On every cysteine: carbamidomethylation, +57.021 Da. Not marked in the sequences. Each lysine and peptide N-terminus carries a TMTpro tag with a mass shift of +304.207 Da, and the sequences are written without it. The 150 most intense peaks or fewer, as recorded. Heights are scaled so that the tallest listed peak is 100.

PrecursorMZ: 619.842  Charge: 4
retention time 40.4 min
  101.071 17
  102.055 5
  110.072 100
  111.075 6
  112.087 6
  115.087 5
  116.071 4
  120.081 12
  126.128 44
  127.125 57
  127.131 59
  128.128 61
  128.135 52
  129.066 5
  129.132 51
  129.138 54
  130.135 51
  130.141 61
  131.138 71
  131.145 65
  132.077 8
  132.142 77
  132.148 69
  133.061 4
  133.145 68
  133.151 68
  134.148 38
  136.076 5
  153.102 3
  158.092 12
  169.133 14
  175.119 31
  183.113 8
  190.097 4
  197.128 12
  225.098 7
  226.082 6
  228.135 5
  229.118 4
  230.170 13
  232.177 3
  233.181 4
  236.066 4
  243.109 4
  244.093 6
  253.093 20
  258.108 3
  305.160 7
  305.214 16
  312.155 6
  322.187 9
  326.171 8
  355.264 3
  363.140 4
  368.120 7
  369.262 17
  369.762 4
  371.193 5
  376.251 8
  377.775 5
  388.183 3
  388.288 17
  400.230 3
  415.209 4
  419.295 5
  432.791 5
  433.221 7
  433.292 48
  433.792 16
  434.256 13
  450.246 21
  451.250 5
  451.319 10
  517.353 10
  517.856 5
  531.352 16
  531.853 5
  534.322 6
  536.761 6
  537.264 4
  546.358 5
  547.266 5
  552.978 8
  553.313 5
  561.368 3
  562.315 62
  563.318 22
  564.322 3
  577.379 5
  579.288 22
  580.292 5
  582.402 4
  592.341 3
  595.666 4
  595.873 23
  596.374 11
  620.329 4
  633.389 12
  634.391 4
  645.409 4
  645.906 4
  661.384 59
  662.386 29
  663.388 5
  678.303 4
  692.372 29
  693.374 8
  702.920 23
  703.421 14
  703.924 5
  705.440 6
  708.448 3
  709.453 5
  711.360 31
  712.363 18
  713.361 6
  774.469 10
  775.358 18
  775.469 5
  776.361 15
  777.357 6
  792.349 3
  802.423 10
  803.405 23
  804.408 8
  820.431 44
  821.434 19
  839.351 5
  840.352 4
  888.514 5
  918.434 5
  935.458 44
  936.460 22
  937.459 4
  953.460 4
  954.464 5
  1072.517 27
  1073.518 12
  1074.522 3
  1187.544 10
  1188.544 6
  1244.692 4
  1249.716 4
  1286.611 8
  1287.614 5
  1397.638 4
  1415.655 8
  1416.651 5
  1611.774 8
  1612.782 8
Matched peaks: 175.12 y1 +R, 322.19 y2 +F, 450.25 y3 +Q, 579.29 y4 +E, 692.37 y5 +L, 820.43 y6 +Q, 935.46 y7 +D, 1072.52 y8 +H, 536.76 y8²⁺, 1187.54 y9 +D, 1286.61 y10 +V, 1415.66 y11 +E, 1611.77 y13 +PV, 369.26 b1²⁺ +K, 433.29 b2²⁺ +Q, 531.35 b4²⁺ +PV, 595.87 b5²⁺ +E, 645.41 b6²⁺ +V, 702.92 b7²⁺ +D, 552.98 b9³⁺ +HD, 595.67 b10³⁺ +Q, 158.09 y1-NH3, 305.16 y2-NH3, 433.22 y3-NH3, 802.42 y6-H2O, 803.41 y6-NH3, 918.43 y7-NH3, 1397.64 y11-H2O, 169.13 internal PV-CO, 197.13 internal PV, 225.10 internal DH-CO, 229.12 internal VE, 244.09 internal DQ, 253.09 internal DH, 258.11 internal EQ, 326.17 internal PVE, 368.12 internal DHD, 371.19 internal QLE, 101.07 imm. Q, 102.06 imm. E, 110.07 imm. H, 112.09 imm. R-NH3, 120.08 imm. F, 305.21 whole tag, 126.13 reporter, 127.13 reporter, 127.13 reporter, 128.13 reporter, 128.14 reporter, 129.13 reporter, 129.14 reporter, 130.14 reporter, 130.14 reporter, 131.14 reporter, 131.15 reporter, 132.14 reporter, 132.15 reporter, 133.15 reporter, 133.15 reporter, 134.15 reporter, 111.08 imm. H iso1, 369.76 b1²⁺ iso1, 433.79 b2²⁺ iso1, 451.25 y3 iso1, 531.85 b4²⁺ iso1, 537.26 y8²⁺ iso1, 553.31 b9³⁺ iso1, 580.29 y4 iso1, 596.37 b5²⁺ iso1, 645.91 b6²⁺ iso1, 693.37 y5 iso1, 703.42 b7²⁺ iso1, 703.92 b7²⁺ iso2, 804.41 y6-NH3 iso1, 821.43 y6 iso1, 936.46 y7 iso1, 937.46 y7 iso2, 1073.52 y8 iso1, 1074.52 y8 iso2, 1188.54 y9 iso1, 1287.61 y10 iso1, 1416.65 y11 iso1, 1612.78 y13 iso1
Candidate: KQPVEVDHDQLEQFR - high
Explained intensity: 76%
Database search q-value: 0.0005
Organism: Homo sapiens
Observed mass: 2475.339 Da

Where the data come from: Source organism: Homo sapiens. PC3 cells treated with gemfibrozil or DMSO, heat-challenged at several temperatures, soluble proteins digested, TMT16 labelled and pooled per temperature, fractionated offline, analysed on a Q Exactive. Sample conditions: strain: PC3; fraction: 8. The proteins had been digested by trypsin. Acquisition details: instrument Q Exactive, fragmentation HCD.